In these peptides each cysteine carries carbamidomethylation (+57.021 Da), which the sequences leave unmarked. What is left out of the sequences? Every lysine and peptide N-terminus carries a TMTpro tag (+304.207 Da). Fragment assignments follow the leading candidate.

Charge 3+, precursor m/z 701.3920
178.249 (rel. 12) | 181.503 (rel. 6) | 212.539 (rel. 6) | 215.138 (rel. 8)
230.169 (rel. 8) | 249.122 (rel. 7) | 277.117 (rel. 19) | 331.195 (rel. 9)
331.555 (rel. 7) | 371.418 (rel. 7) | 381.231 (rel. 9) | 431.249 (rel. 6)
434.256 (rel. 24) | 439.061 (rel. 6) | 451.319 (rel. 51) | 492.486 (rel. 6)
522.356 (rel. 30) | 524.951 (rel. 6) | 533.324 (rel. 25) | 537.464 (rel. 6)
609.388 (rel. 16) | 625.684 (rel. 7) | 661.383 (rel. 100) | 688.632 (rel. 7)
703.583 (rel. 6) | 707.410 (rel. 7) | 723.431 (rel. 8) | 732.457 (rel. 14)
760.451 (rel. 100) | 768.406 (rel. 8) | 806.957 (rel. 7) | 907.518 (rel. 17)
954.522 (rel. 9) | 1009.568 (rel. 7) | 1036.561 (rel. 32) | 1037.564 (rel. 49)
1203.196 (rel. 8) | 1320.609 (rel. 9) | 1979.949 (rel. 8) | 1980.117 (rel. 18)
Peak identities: y1+ +K = 451.319, y2+ +A = 522.356, y3+ +S = 609.388, y4+ +N = 723.431, b1+ +E = 434.256, b2+ +V = 533.324, b3+ +Q = 661.383, b4+ +V = 760.451, b5+ +F = 907.518, b6+ +E = 1036.561, a4+ = 732.457, IT internal = 215.138, FE-CO internal = 249.122, FE internal = 277.117
Possible sequences:
* EVQVFEITENSAK | 99%
Modifications: only the fixed ones
Formula: C81[13C]14H154N18[15N]4O30
Intensity explained: 65%
Bonds covered: 10 of 12
Species: Homo sapiens
Neutral mass: 2101.154 Da
Order not fixed by the main ion series: I7-E9

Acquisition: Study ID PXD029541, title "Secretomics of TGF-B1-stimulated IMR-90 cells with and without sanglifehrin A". Species of origin: Homo sapiens. Conditions of this sample: strain: IMR-90; material: lung fibroblast culture supernatant (secretome); method: TMT multiplexed, Orbitrap Fusion Lumos; extract: tryptic peptides. For digestion, trypsin was used.